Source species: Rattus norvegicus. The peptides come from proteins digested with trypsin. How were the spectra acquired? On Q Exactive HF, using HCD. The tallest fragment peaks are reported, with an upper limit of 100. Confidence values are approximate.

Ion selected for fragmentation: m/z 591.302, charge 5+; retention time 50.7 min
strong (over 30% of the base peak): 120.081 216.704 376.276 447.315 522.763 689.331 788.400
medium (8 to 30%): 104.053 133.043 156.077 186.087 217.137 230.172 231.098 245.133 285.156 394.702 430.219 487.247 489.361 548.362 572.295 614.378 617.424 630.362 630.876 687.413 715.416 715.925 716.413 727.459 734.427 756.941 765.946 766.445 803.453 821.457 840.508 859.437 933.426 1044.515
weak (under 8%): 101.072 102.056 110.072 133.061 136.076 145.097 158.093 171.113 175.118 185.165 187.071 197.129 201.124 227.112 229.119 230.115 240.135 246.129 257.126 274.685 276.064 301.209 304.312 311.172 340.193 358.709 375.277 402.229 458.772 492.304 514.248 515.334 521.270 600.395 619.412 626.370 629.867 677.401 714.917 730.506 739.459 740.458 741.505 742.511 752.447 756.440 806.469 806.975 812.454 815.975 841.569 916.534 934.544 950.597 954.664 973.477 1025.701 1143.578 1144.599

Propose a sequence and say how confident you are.
* (tmt)-AEGSDVANAVLDGADC(cam)IMLSGETAK(tmt) [99%]

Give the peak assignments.
102.056: imm E
104.053: imm M
133.043: imm C(cam)
230.172: intact tag
257.126: internal-ANA
274.685: y3++
285.156: internal-VAN
301.209: b1+
358.709: y5-H2O++
376.276: y1+
402.229: y6-H2O++
447.315: y2+
458.772: y7-H2O++
548.362: y3+
677.401: y4+
689.331: b5+
716.413: y5-H2O+
734.427: y5+
788.400: b6+
803.453: y6-H2O+
821.457: y6+
859.437: b7+
916.534: y7-H2O+
934.544: y7+
973.477: b8+
1044.515: b9+
1143.578: b10+

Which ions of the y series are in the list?
y1, y2, y3, y4, y5, y6 and y7.